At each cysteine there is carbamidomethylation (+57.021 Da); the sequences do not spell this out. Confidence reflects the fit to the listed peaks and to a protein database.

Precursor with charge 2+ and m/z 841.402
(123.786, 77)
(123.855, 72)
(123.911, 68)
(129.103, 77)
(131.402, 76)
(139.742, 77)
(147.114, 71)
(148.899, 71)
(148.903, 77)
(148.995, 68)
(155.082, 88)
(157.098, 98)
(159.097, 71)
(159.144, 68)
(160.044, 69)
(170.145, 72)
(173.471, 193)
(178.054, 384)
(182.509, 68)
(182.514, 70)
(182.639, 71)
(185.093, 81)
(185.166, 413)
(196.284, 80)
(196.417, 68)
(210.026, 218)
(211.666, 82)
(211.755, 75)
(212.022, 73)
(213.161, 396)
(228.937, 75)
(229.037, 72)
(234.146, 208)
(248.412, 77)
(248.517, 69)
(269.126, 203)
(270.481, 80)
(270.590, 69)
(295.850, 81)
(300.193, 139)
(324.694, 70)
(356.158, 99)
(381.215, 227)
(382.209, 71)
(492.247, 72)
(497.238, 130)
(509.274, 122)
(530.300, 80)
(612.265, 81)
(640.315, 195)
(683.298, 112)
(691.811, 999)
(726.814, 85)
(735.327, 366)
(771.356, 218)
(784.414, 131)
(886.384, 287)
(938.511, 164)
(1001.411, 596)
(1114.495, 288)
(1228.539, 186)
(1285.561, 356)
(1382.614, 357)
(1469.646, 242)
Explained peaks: 691.811 y12^2+, 1001.411 y8, 185.166 a2, 213.161 b2, 735.327 y13^2+, 1382.614 y12, 1285.561 y11, 1114.495 y9, 886.384 y7, 1469.646 y13, 381.215 y3, 771.356 y6, 234.146 y2, 269.126 int PGN, 640.315 y5, 1228.539 y10, 300.193 b3, 497.238 int PGNLD, 509.274 y4, 683.298 y12-NH3^2+, 356.158 int SPGN, 157.098 int SP-CO, 155.082 int PG, 726.814 y13-NH3^2+, 612.265 int PGNLDD, 185.093 int SP, 129.103 y1-H2O, 492.247 y4-NH3, 147.114 y1, 382.209 int PGNL
Interpretation: IVSPGNLDDMMQFSK
Conf.: confident
Modifications: none | Chemical formula: C72H116N18O24S2 | Explained intensity: 68% | Bond coverage: 13 of 14 | Protein match: Putative ribokinase RbsK (rbsK, Q1PYW4) | Taxon: Kuenenia stuttgartiensis | Specificity: one end was not made by the enzyme | Residues whose order the peaks leave open: I1-V2

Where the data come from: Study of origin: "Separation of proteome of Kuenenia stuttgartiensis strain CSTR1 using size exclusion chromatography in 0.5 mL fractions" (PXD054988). The sample was sourced from Candidatus Kuenenia stuttgartensis. Digestion of the proteins employed trypsin. Instrument = Orbitrap Fusion; fragmentation = HCD.